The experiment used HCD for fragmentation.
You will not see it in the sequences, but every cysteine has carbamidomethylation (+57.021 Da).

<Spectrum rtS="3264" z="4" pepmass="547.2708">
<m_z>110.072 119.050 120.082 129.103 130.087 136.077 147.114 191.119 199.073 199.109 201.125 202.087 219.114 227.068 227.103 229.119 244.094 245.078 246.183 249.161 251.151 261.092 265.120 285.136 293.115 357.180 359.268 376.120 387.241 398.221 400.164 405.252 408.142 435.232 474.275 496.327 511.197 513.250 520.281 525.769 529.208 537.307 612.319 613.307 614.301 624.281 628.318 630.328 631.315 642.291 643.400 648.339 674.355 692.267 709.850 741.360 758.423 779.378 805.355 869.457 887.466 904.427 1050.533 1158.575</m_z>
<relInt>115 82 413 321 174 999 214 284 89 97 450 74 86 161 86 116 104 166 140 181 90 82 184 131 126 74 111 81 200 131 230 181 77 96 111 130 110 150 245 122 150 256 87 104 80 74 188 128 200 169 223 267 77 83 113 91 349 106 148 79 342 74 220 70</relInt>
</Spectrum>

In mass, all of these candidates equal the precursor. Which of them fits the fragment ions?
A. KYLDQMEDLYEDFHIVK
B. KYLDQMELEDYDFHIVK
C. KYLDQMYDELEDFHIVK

Best fit: A

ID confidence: 99%
Fragment annotation:
147.114: y1
246.183: y2
359.268: y3
496.327: y4
643.400: y5
758.423: y6
887.466: y7
1050.533: y8
525.769: y8++
405.252: b3
520.281: b4
648.339: b5
779.378: b6
129.103: y1-H2O
130.087: y1-NH3
869.457: y7-H2O
435.232: y7-H2O++
387.241: b3-H2O
630.328: b5-H2O
631.315: b5-NH3
201.125: internal LD-CO
227.068: internal ED-H2O
229.119: internal LD
244.094: internal DQ
245.078: internal ED
251.151: internal HI
261.092: internal ME
265.120: internal YE-CO
285.136: internal FH
293.115: internal YE
357.180: internal LDQ
376.120: internal MED
398.221: internal FHI
400.164: internal DFH
408.142: internal YED
513.250: internal DFHI
529.208: internal EDFH
110.072: imm. H
120.082: imm. F
136.077: imm. Y